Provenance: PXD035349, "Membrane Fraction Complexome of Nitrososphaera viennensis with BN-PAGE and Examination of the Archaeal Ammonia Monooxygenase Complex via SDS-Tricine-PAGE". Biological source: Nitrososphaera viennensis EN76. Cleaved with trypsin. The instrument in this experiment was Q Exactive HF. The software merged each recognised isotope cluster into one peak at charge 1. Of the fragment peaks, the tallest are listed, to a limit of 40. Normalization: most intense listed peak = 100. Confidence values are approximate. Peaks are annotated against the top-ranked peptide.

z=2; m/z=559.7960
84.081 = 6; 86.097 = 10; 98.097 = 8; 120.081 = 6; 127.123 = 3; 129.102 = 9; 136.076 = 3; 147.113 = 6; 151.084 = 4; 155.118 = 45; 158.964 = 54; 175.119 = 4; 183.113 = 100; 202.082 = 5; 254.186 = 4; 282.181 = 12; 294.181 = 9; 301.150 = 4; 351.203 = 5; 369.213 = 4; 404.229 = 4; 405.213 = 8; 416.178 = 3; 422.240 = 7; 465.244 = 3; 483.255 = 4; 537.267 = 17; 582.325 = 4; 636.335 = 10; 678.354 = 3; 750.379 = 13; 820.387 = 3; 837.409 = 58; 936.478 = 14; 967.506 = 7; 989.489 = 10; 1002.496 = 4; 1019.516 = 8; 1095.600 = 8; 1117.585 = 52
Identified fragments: 147.11 y1 +K, 294.18 y2 +F, 422.24 y3 +Q, 537.27 y4 +D, 636.34 y5 +V, 750.38 y6 +N, 837.41 y7 +S, 936.48 y8 +V, 183.11 b2 +[Delta:H(2)C(2)]-VG, 282.18 b3 +V, 369.21 b4 +S, 483.26 b5 +N, 582.33 b6 +V, 129.10 y1-H2O, 404.23 y3-H2O, 405.21 y3-NH3, 820.39 y7-NH3, 351.20 b4-H2O, 465.24 b5-H2O, 98.10 a1, 155.12 a2, 254.19 a3, 202.08 int(SN), 301.15 int(VSN), 416.18 int(SNVD), 84.08 immonium K-NH3, 120.08 immonium F
Top hit: [Delta:H(2)C(2)]-VGVSNVDQFK (60%)
Measured neutral mass: 1117.577 Da